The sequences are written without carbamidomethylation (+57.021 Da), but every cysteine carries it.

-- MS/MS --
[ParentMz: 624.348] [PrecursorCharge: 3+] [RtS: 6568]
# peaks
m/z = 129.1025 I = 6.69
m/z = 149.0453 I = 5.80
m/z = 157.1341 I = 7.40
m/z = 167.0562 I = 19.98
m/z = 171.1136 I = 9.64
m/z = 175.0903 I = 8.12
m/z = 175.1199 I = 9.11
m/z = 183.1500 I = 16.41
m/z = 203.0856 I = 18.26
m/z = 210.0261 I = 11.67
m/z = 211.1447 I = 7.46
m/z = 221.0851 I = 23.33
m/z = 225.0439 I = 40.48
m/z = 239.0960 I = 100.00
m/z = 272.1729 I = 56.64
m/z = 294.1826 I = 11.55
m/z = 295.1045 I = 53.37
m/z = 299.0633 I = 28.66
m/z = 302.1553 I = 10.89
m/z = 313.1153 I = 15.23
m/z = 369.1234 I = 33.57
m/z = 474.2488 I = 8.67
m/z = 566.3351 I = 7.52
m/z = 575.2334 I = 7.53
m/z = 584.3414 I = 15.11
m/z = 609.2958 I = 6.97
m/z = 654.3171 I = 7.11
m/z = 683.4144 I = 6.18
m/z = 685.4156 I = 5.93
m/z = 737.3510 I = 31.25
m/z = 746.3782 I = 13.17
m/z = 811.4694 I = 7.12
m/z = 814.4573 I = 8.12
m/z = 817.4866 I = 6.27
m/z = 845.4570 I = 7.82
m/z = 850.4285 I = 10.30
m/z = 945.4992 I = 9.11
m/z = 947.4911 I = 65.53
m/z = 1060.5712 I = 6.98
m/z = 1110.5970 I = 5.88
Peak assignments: y1-18 = 129.1025 | b2 = 171.1136 | y2 = 294.1826 | y9^2 = 474.2488 | b7-18 = 566.3351 | b7 = 584.3414 | y5 = 609.2958 | b8 = 683.4144 | y7 = 737.3510 | b9 = 811.4694 | y8 = 850.4285 | y9 = 947.4911 | y10 = 1060.5712
Peptide call: LGATAVAVQLPIGAEADFK
Confidence: confident, 99%
Alternative assignments: none
PTMs: none
Calculated mass: 1870.0200 Da
Matched intensity: 26%
Backbone bonds with an ion: 9 of 18
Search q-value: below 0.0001
Order not shown by the fragments: L1-G2, A3-A7, G13-A14, E15-D17, F18-K19

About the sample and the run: Proteolysis was carried out with trypsin. Spectrometer: Q Exactive.